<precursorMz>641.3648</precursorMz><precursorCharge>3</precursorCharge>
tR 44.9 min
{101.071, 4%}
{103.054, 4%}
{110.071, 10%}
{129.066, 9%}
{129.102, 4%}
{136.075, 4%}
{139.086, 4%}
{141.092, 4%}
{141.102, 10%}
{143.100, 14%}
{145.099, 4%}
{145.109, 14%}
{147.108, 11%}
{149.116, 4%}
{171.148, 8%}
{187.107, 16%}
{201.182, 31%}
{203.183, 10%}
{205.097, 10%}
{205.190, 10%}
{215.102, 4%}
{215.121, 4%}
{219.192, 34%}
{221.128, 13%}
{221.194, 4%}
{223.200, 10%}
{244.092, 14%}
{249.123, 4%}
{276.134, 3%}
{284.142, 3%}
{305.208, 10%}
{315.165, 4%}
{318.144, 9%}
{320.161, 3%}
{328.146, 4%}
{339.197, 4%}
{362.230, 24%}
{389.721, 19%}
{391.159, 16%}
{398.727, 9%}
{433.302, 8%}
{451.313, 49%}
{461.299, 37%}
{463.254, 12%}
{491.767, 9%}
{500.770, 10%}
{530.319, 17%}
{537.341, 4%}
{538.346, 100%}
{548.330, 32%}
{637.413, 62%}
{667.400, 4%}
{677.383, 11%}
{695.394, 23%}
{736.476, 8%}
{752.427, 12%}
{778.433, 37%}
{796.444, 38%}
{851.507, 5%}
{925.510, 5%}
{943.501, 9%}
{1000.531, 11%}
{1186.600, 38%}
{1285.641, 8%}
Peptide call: (+304.21)-GVSFTFGADVVSK(+304.21) [confident]
Bonds covered: 11 of 12; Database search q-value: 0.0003; Order not shown by the fragments: F6-G7
Matched peaks:
int(GA-CO): 101.071
int(GA): 129.066
int(VS): 187.107
int(FG): 205.097
int(DV): 215.102
int(FT-CO): 221.128
int(GAD): 244.092
int(FT): 249.123
int(FGA): 276.134
whole tag: 305.208
b1: 362.230
int(FGAD): 391.159
a2: 433.302
y1: 451.313
b2: 461.299
b3-H2O: 530.319
y2: 538.346
b3: 548.330
y3: 637.413
a4: 667.400
b4-H2O: 677.383
b4: 695.394
y4: 736.476
b5-H2O: 778.433
b5: 796.444
y5: 851.507
b7: 1000.531
b9: 1186.600

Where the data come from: The proteins were cleaved with trypsin. The measurements were made on Q Exactive.